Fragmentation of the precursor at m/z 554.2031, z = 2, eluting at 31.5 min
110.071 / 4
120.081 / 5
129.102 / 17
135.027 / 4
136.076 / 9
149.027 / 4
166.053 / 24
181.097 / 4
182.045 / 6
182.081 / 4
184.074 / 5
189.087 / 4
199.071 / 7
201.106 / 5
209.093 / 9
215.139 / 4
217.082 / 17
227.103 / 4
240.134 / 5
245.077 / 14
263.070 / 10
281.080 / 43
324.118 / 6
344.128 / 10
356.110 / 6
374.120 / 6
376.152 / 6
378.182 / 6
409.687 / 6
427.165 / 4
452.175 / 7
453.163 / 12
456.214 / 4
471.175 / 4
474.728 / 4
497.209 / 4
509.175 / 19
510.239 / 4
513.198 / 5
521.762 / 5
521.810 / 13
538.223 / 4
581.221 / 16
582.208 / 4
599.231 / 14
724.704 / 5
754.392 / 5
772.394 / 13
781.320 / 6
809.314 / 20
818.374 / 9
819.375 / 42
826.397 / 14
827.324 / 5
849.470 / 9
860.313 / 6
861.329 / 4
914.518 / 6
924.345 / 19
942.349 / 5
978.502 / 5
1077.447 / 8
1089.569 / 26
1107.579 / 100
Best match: QPDEEPMDM[+15.9949] [fairly confident, 90%]
Modified residues: oxidation on M9
Calculated mass: 1106.3896 Da
Explained intensity: 37%
Bonds covered: 3 of 8
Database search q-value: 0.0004
Protein: Protein O-GlcNAcase (OGA, O60502)
Protein positions: 459-467
Neutral mass: 1106.392 Da
Residues the ladder does not order: Q1-E5, P6-M7
Peaks accounted for: 166.053 y1; 209.093 b2-NH3; 217.082 y2-CH4SO; 263.070 y2-H2O; 281.080 y2; 324.118 b3-NH3; 344.128 internal PMD; 356.110 internal DEE-H2O; 374.120 internal DEE; 452.175 b4-H2O; 453.163 b4-NH3; 471.175 internal PDEE; 509.175 y4; 581.221 b5-H2O; 582.208 b5-NH3; 599.231 b5; 809.314 b7-H2O; 827.324 b7; 924.345 b8-H2O; 942.349 b8

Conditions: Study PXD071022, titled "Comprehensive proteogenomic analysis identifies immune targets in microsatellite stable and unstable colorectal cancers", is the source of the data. Taxonomy: Homo sapiens. Note that the peptides were measured with no protease digestion. Acquisition instrument: Orbitrap Ascend.